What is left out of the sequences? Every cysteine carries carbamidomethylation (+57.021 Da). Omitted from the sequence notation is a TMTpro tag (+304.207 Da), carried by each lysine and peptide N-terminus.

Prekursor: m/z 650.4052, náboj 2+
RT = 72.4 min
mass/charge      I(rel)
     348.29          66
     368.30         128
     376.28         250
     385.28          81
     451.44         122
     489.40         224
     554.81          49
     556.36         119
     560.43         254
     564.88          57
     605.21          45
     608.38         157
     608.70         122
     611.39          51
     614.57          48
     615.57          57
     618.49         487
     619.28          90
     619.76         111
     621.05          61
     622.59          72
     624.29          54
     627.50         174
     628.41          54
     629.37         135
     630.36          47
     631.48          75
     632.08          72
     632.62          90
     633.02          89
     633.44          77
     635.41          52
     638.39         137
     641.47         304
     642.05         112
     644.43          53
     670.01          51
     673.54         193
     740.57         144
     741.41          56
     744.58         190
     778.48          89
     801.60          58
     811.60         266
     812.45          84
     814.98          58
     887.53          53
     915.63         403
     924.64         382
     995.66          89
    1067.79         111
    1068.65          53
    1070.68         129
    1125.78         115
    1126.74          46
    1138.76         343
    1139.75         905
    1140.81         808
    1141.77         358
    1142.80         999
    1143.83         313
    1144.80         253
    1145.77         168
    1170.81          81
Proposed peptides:
#1 ALALAGNPLR (99%)
Modified residues: only the fixed ones; Mass error: -2.8 ppm; Explained intensity: 34%; Backbone bonds with an ion: 8 of 9; Source protein: Leucine-rich repeat neuronal protein 4 (LRRN4, Q8WUT4); Species: Homo sapiens; Observed mass: 1298.796 Da; Residues whose order the peaks leave open: P8-L9
Peak identities: a1 at 348.29, y3-NH3 at 368.30, b1 at 376.28, y3 at 385.28, b2 at 489.40, y5 at 556.36, b3 at 560.43, y6 at 627.50, y6 isotope at 628.41, parent-H2O++ at 641.47, b4 at 673.54, y7 at 740.57, y7 isotope at 741.41, b5 at 744.58, b6 at 801.60, y8 at 811.60, y8 isotope at 812.45, b7 at 915.63, y9 at 924.64, b8-NH3 at 995.66, b9 at 1125.78, b9 isotope at 1126.74

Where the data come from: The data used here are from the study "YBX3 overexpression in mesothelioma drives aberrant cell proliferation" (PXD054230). The material is from Homo sapiens. Experimental condition: material: cultured cells; extract: OOPS interface (RNA-bound proteins); mixed conditions: mesothelioma patient-derived cell lines 7T, 8T, 13T and healthy primary control cells. The peptides result from digestion with trypsin. Instrument and fragmentation method: Orbitrap Fusion Lumos, CID. Fragments were measured at unit resolution, so match them within 0.5 m/z.